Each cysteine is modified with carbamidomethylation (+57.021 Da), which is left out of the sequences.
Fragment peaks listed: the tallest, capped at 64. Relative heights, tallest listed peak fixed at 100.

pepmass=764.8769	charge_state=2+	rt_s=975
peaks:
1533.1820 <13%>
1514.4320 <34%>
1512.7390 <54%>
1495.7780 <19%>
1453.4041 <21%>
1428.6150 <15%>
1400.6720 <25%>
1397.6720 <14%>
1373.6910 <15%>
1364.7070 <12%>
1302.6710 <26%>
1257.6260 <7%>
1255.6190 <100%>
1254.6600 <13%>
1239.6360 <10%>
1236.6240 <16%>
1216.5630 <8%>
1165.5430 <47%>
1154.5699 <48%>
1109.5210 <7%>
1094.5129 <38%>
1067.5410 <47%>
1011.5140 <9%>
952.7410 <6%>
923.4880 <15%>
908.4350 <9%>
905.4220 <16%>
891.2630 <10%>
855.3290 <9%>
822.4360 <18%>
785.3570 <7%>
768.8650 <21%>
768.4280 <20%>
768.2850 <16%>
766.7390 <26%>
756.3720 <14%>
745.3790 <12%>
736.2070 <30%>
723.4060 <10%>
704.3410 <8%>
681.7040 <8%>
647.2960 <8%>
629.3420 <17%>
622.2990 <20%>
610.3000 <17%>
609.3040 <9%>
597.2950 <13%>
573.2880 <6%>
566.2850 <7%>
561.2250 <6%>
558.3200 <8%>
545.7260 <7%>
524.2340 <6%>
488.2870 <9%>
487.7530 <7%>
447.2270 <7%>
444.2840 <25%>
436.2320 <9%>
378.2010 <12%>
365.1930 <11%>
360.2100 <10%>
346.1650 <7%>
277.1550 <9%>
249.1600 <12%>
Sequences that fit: {"YLSFHFKSGSLEN": 0.25, "another sequence or form": 0.75}
Marked peaks: 1154.5699 b10, 1165.5430 y10, 1067.5410 b9, 923.4880 b7, 756.3720 parent-NH3++, 249.1600 a2, 277.1550 b2

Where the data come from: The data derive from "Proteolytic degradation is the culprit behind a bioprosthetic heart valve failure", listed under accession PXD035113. Taxon: Homo sapiens. Cleaved with trypsin. Measured on maXis.